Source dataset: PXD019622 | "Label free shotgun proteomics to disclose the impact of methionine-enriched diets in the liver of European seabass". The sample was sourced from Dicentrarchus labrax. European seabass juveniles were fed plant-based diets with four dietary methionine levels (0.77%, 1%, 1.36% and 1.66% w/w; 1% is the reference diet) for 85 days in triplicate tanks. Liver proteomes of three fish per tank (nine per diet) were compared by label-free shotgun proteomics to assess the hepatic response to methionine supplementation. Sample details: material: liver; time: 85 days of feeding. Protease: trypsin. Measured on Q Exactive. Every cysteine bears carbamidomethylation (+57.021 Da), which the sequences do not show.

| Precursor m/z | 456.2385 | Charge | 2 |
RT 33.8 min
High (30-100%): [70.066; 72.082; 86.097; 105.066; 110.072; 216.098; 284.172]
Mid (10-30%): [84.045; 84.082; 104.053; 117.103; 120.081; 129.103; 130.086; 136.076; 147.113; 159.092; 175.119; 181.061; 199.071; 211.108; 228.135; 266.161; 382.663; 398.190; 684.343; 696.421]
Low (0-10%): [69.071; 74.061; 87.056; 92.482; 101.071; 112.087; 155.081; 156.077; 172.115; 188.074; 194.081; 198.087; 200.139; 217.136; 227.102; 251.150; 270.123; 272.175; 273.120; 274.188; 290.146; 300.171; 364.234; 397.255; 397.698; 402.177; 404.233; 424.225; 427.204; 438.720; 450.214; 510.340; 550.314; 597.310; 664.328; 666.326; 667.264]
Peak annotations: y1 (175.119), y2 (290.146), y3 (427.204), y5 (597.310), y6 (684.343), b2 (228.135), y2-NH3 (273.120), y6-H2O (666.326), y7-H2O^2 (397.698), y7-NH3^2 (398.190), b2-NH3 (211.108), a2 (200.139), imm(V) (72.082), imm(Q-NH3) (84.045), imm(L/I) (86.097), imm(Q) (101.071), imm(H) (110.072), imm(R-NH3) (112.087)
Top candidate: VQSGIHDR
Conf.: 0.95
PTMs: none
Calculated monoisotopic mass: 910.4621 Da
Mass error: +0.4 ppm
Bond coverage: 5 of 7
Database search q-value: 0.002
Neutral mass: 910.462 Da